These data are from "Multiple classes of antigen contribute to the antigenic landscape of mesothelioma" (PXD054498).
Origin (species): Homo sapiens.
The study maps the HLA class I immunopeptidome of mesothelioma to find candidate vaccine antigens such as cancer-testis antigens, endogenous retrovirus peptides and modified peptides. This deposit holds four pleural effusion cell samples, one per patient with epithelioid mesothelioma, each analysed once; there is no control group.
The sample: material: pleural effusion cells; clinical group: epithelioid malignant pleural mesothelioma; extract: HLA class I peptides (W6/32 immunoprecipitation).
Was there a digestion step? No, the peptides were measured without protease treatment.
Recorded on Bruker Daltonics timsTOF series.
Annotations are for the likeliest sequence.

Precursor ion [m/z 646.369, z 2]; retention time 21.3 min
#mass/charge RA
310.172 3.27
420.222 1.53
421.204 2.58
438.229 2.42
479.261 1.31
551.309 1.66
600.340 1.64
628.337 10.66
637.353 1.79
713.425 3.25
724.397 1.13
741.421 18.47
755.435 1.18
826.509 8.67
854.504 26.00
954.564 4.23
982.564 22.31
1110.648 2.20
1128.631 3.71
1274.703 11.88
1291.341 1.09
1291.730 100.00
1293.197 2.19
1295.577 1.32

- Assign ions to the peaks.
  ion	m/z
y(2) +KY	310.17
y(3) +Q	438.23
y(4) +I	551.31
b(6)	628.34
b(7) +L	741.42
b(8) +I	854.50
b(9) +Q	982.56
b(10) +K	1110.65
y(3)-H2O	420.22
y(3)-NH3	421.20
b(7)-NH3	724.40
a(6)	600.34
a(7)	713.43
a(8)	826.51
a(9)	954.56
precursor-H2O^2+	637.35
precursor	1291.73

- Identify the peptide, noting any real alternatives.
  RVVGSELIQKY
P(correct): 0.99
Alternative assignments: none